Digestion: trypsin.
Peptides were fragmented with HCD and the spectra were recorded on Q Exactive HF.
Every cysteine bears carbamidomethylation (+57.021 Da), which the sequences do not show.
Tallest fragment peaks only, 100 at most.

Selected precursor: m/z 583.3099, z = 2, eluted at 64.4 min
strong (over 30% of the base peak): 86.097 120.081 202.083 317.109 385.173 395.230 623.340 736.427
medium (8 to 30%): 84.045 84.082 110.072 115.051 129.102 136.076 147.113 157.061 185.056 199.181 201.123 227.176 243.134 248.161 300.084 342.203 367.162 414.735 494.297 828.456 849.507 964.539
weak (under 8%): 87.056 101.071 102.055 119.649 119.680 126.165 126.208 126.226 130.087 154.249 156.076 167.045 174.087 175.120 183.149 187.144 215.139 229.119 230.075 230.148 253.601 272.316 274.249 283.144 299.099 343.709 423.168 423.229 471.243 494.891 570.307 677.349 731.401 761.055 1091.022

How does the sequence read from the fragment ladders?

From precursor m/z 583.3099 and charge 2+, the neutral mass comes to 1164.605 Da.

y ions, from the C-terminus, starting at water plus a proton (19.018):
y1 147.113: +128.095 = K
y2 248.161: +101.048 = T
y3 395.230: +147.069 = F
y4 494.297: +99.067 = V
y5 623.340: +129.043 = E
y6 736.427: +113.087 = L/I
y7 849.507: +113.080 = L/I
y8 964.539: +115.032 = D
Remaining mass between the last y ion and MH+: 201.07 = possibly N + S (order not shown)

b-ion series, N-terminus onward, starting at 1.007 (a proton):
b2 202.083: +201.076 = possibly N + S (order not shown)
b3 317.109: +115.026 = D

These steps get as far as [201.076]DLLEVFTK, leaving the gaps open. L stands for leucine or isoleucine, which have the same mass.

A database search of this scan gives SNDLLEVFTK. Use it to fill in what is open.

201.076 Da is SN, whose residues add up to 201.075.
Its calculated mass is 1164.603 Da, and the precursor gives 1164.605.

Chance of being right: 0.99
Identified fragments: 86.097 (imm. L/I), 317.109 (b3), 202.083 (b2), 120.081 (imm. F), 736.427 (y6), 395.230 (y3), 623.340 (y5), 248.161 (y2), 300.084 (b3-NH3), 494.297 (y4), 227.176 (int(LL)), 147.113 (y1), 342.203 (int(DLL)), 185.056 (b2-NH3), 129.102 (y1-H2O), 964.539 (y8), 199.181 (int(LL-CO)), 849.507 (y7), 84.045 (imm. E-H2O), 201.123 (int(DL-CO)), 84.082 (imm. K-NH3), 243.134 (int(LE)), 471.243 (int(DLLE)), 130.087 (y1-NH3), 215.139 (int(LE-CO)), 174.087 (a2), 229.119 (int(DL)), 299.099 (b3-H2O), 87.056 (imm. N), 230.148 (y2-H2O), 230.075 (int(ND)), 102.055 (imm. E)